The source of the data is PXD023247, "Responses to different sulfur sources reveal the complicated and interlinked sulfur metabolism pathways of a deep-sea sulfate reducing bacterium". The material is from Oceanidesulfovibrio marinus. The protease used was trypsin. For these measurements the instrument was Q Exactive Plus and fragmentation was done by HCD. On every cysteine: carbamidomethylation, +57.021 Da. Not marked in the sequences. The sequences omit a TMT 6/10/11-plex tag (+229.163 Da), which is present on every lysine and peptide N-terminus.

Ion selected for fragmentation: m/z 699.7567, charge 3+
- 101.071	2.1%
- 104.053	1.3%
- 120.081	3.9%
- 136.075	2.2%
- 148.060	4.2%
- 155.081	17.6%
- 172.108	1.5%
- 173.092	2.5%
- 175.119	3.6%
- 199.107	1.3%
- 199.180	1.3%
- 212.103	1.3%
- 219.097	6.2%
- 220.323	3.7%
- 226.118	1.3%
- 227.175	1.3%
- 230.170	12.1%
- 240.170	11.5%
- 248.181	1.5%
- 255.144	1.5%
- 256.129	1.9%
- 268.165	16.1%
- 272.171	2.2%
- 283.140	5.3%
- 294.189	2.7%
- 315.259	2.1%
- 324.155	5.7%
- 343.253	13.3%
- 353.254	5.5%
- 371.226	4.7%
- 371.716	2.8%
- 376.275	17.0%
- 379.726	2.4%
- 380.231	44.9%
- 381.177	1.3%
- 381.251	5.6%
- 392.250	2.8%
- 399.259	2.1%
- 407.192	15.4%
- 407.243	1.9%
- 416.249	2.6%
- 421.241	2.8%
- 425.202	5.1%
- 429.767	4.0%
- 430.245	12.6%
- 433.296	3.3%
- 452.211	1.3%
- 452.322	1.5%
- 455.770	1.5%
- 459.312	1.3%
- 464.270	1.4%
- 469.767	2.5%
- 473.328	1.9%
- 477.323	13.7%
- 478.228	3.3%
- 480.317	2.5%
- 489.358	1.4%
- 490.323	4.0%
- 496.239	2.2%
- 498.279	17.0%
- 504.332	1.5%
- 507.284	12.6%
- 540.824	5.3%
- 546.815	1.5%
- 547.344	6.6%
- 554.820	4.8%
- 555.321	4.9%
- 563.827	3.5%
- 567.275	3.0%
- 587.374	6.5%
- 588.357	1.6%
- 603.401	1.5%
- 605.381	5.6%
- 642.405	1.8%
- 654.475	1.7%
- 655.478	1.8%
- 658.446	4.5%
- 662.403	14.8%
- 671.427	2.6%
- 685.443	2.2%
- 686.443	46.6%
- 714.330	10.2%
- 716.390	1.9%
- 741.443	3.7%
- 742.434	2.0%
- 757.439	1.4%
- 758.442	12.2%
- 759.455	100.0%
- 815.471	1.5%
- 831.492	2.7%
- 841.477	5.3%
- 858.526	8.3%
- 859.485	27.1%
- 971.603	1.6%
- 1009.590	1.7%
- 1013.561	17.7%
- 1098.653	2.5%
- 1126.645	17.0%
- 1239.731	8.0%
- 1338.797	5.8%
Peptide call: LFGPNTPGLIVPGQTK - low, 50%; or LFGPNTPGIIVPGQTK - low, 50%
Labelled peaks (top candidate): 101.071 -> immonium Q, 120.081 -> immonium F, 155.081 -> internal GP, 199.107 -> internal TP, 199.180 -> internal LI-CO, 212.103 -> internal PN, 227.175 -> internal LI, 230.170 -> cleaved tag, 256.129 -> internal TPG, 268.165 -> internal PGL, 283.140 -> internal PGQ, 294.189 -> y3-H2O(2+), 315.259 -> a1, 343.253 -> b1, 371.226 -> y5-H2O(2+), 371.716 -> y5-NH3(2+), 376.275 -> y1, 380.231 -> y5(2+), 381.251 -> internal PGLI, 429.767 -> y6(2+), 459.312 -> y2-H2O, 477.323 -> y2, 480.317 -> internal PGLIV, 490.323 -> b2, 547.344 -> b3, 587.374 -> y3-H2O, 588.357 -> y3-NH3, 605.381 -> y3, 662.403 -> y4, 741.443 -> y5-H2O, 742.434 -> y5-NH3, 758.442 -> b5, 759.455 -> y5, 831.492 -> a6, 841.477 -> b6-H2O, 858.526 -> y6, 859.485 -> b6, 971.603 -> y7, 1013.561 -> b8, 1098.653 -> a9, 1126.645 -> b9, 1239.731 -> b10, 1338.797 -> b11